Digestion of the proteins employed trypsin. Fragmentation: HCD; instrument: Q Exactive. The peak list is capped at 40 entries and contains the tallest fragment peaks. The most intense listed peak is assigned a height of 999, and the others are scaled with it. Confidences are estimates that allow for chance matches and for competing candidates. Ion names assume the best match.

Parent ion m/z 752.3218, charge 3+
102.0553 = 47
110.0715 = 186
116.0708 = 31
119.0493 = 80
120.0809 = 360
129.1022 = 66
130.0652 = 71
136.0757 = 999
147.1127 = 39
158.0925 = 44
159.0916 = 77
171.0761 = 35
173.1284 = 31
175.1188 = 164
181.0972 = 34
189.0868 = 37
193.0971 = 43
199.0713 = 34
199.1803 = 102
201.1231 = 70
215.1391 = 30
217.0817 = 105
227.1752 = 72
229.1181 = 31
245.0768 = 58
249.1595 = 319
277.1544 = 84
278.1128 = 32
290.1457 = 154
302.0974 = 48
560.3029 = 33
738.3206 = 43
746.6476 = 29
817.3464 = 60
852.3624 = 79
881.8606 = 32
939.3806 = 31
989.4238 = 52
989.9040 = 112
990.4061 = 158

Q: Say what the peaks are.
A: 102.0553 [E immonium] | 110.0715 [H immonium] | 120.0809 [F immonium] | 136.0757 [Y immonium] | 158.0925 [y1-NH3] | 159.0916 [W immonium] | 175.1188 [y1] | 189.0868 [internal TD-CO] | 199.0713 [internal TD-H2O] | 215.1391 [internal LT] | 217.0817 [internal TD] | 245.0768 [internal DE] | 249.1595 [a2] | 277.1544 [b2] | 278.1128 [internal YN] | 290.1457 [y2] | 302.0974 [internal DEG] | 738.3206 [y5] | 746.6476 [prec-NH3 3+] | 817.3464 [y12 2+] | 852.3624 [y6] | 881.8606 [y13 2+] | 939.3806 [y14 2+] | 989.4238 [y7] | 989.9040 [y15 2+] | 990.4061 [y15 2+ M+1]

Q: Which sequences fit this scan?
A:
1. YLTDEGYYNFHNWFDDR: 99%

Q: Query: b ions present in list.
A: b2.

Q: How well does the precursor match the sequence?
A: The calculated m/z is 752.3203, so the error is +1.9 ppm.

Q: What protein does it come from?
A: Dolichyl-diphosphooligosaccharide--protein glycosyltransferase subunit STT3A (Bm9516, A0A0J9XSG2), residues 61 to 77.